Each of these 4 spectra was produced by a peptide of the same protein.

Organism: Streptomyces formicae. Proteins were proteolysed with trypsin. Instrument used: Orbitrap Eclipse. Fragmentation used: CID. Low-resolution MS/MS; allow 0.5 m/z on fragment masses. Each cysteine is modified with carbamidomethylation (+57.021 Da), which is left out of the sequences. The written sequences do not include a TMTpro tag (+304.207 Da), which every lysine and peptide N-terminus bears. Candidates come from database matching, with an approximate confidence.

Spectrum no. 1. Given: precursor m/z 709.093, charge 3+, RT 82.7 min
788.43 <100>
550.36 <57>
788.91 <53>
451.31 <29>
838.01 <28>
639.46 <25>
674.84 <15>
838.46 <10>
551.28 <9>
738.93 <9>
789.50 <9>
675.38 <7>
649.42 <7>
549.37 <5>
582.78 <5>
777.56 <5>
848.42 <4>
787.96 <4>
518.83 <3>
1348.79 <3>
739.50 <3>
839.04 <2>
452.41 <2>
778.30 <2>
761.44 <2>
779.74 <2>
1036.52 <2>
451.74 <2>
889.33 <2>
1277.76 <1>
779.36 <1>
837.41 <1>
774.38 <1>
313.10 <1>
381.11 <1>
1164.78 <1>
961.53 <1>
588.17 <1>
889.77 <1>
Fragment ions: y1 +K (451.31), y2 +V (550.36), y3 +V (649.42), y4 +Q (777.56), y5 +A (848.42), b5 (761.44), b7 +QF (1036.52), b7²⁺ (518.83), b8²⁺ +Q (582.78), b9 +L (1277.76), b9²⁺ (639.46), b10 +A (1348.79), b10²⁺ (674.84), b11²⁺ +Q (738.93), b12²⁺ +V (788.43), b13²⁺ +V (838.01), a3 (549.37), y2 iso1 (551.28)
Assignment: SGQLAQFQLAQVVK
Chance of being right: 99%

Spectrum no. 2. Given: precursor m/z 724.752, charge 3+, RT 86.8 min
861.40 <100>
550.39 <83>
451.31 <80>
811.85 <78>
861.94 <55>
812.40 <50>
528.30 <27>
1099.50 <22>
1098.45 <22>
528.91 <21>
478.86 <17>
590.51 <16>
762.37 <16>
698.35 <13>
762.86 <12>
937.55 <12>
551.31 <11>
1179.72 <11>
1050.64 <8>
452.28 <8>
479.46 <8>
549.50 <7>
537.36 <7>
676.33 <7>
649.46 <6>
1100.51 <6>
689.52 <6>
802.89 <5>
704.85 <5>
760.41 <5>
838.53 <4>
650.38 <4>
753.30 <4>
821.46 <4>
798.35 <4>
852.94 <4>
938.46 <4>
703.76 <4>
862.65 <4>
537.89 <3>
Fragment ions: y1 +K (451.31), y2 +V (550.39), y3 +V (649.46), y5 +GD (821.46), b5 (838.53), b6 +V (937.55), b7 +L (1050.64), b8 +E (1179.72), b8²⁺ (590.51), b10²⁺ +GD (676.33), b11²⁺ +G (704.85), b12²⁺ +D (762.37), b13²⁺ +V (811.85), b14²⁺ +V (861.40), b13-H2O²⁺ (802.89), y1 iso1 (452.28), y2 iso1 (551.31), b6 iso1 (938.46)
Assignment: LVASYVLEGDGDVVK
Chance of being right: 99%

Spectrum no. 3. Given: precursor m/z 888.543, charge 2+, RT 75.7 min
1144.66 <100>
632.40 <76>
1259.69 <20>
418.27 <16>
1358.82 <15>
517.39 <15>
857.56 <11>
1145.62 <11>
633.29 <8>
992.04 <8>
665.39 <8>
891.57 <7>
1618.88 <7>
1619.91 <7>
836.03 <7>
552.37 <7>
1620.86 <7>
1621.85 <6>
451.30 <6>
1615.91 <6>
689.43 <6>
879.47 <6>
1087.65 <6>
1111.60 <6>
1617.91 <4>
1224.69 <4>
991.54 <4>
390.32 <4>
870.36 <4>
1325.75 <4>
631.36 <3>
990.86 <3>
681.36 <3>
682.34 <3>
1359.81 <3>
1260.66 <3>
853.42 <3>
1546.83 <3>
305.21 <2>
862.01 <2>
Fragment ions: y1 +K (451.30), y2 +T (552.37), y3 +I (665.39), y5 +PE (891.57), y7 +PV (1087.65), y8 +G (1144.66), y9 +D (1259.69), y10 +V (1358.82), b1 +I (418.27), b2 +V (517.39), b3 +D (632.40), b4 +G (689.43), b8 (1111.60), b9 +I (1224.69), b10 +T (1325.75), a1 (390.32), a6 (857.56), precursor-H2O²⁺ (879.47), b3 iso1 (633.29), y8 iso1 (1145.62), y9 iso1 (1260.66), y10 iso1 (1359.81)
Assignment: IVDGPVPEITK
Chance of being right: 99%

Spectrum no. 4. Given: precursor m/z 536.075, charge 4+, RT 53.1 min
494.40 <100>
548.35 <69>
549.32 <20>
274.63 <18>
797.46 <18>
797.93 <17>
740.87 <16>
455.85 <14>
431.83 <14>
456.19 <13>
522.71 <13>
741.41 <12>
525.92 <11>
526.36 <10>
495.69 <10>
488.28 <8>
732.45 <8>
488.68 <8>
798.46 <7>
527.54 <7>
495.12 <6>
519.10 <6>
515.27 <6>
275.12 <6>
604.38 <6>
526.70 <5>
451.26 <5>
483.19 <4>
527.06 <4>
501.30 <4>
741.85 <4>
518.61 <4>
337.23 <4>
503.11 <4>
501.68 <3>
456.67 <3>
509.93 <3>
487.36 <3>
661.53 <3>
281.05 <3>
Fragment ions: y1 +K (451.26), y2 +P (548.35), y2²⁺ (274.63), y3 +L (661.53), b3 +EVA (604.38), b4 +Q (732.45), b8²⁺ (740.87), b9²⁺ +L (797.46), b2-H2O (515.27), y2 iso1 (549.32)
Assignment: EVAQSNKDLPK
Chance of being right: 99%

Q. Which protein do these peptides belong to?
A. peptidylprolyl isomerase (KY5_1441c, A0A291Q428).

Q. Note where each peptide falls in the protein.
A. IVDGPVPEITK (48-58), EVAQSNKDLPK (195-205), LVASYVLEGDGDVVK (228-242), SGQLAQFQLAQVVK (268-281).

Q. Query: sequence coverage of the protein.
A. 15% of the sequence (51 out of 331 residues).